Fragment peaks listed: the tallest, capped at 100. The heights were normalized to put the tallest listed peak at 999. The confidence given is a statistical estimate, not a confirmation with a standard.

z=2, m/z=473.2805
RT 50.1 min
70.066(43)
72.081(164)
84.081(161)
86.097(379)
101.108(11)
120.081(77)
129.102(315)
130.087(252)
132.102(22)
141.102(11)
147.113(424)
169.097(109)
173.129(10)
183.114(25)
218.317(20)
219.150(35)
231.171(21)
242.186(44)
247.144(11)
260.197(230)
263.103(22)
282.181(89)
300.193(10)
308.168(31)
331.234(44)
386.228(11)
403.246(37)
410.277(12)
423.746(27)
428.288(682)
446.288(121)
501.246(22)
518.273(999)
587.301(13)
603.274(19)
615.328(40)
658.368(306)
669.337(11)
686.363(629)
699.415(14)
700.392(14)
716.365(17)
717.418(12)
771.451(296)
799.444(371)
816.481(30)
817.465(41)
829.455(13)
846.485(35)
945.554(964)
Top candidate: VFRDPALK
Chance of being right: 0.99
Mods: none | Molecular formula: C44H72N12O11 | Calculated monoisotopic mass: 944.5444 Da | Mass error: +2.2 ppm | Cleavages seen: 7 of 7 | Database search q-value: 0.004 | Precursor neutral mass: 944.546 Da | Residues the ladder does not order: none
What each peak is: 518.273: b4, 945.554: precursor, 428.288: y4, 686.363: b6, 147.113: y1, 86.097: Imm-L/I, 799.444: b7, 129.102: y1-H2O, 658.368: a6, 771.451: a7, 130.087: y1-NH3, 260.197: y2, 72.081: Imm-V, 84.081: Imm-K-NH3, 169.097: internal PA, 282.181: internal PAL, 120.081: Imm-F, 331.234: y3, 242.186: y2-H2O, 70.066: Imm-P, 615.328: b5, 403.246: b3, 846.485: y7, 219.150: a2, 308.168: b5^2, 423.746: y7^2, 501.246: b4-NH3, 699.415: y6, 829.455: y7-NH3, 410.277: y4-H2O, 101.108: Imm-K, 247.144: b2, 141.102: internal PA-CO, 669.337: b6-NH3

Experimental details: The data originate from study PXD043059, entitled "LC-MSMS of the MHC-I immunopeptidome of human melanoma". Organism(s): Homo sapiens. Conditions of this sample: extract: MHC class I immunoprecipitated peptides. Digestion protocol: none (no protease). Instrument of acquisition: orbitrap.